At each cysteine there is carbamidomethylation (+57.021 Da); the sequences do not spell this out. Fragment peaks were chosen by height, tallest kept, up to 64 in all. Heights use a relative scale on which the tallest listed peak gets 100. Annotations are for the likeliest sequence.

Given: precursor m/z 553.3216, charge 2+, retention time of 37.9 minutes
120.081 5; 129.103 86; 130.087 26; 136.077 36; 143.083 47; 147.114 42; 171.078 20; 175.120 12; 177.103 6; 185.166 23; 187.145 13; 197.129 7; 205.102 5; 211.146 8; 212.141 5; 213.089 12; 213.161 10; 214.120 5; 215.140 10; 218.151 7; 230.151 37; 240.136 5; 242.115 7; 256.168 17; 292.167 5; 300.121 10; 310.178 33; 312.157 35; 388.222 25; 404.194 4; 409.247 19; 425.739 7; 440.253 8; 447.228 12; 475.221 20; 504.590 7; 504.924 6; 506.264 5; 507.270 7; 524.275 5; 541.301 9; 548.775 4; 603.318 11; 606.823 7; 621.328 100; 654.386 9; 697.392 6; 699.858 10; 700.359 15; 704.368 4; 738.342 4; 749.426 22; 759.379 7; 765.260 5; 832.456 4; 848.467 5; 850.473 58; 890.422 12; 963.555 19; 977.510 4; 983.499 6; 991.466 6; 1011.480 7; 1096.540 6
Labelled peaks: 147.114 y1; 310.178 y2; 409.247 y3; 524.275 y4; 621.328 y5; 749.426 y6; 850.473 y7; 425.739 y7^2+; 963.555 y8; 143.083 b1; 256.168 b2; 697.392 b6; 129.103 y1-H2O; 130.087 y1-NH3; 292.167 y2-H2O; 506.264 y4-H2O; 603.318 y5-H2O; 832.456 y7-H2O; 187.145 int. IT-CO; 197.129 int. IT-H2O; 212.141 int. TK-H2O; 213.089 int. PD; 215.140 int. IT; 230.151 int. TK; 312.157 int. PDV; 440.253 int. KPDV; 475.221 int. PDVY; 136.077 imm. Y
Call: [+43.0058]-VITKPDVYK
Confidence: fairly confident, 90%
Elemental formula: C51H84N12O15
Calculated mass: 1104.6179 Da
Mass error: +9.7 ppm
Residues the ladder does not order: none

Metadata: organism=Homo sapiens. Recorded for this sample: clinical group: histologically normal; time: adult; material: esophagus; extract: basic reversed-phase peptide fractionation; method: basic reversed-phase fractionation, LTQ Orbitrap Elite; fraction: 04. Fragmentation method: HCD.